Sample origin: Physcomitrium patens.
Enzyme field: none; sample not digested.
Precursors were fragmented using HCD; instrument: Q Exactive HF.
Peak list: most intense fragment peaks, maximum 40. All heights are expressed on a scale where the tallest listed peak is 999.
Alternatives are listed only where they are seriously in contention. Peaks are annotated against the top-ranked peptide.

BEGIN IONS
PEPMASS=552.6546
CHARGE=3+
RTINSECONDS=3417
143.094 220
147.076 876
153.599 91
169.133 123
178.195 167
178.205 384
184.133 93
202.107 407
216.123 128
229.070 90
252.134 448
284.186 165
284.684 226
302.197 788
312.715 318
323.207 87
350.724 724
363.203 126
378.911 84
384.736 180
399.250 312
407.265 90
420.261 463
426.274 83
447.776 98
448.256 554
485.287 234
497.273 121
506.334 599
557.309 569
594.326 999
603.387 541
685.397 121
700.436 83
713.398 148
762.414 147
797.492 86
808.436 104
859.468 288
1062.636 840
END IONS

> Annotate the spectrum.
  147.08 y1
  252.13 int. PPG
  363.20 int. PPPA
  407.27 b4
  448.26 int. PPGPV
  497.27 y5
  506.33 b5
  557.31 int. PPPPPA
  594.33 y6
  603.39 b6
  700.44 b7
  762.41 y8
  797.49 b8
  859.47 y9
  1062.64 b11

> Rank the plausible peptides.
LPVPVPPPPPAPPGPVQ
Match probability: 0.99

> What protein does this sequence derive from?
Wbp11/ELF5/Saf1 N-terminal domain-containing protein (LOC112280917, A0A2K1KLL8), residues 209 to 225.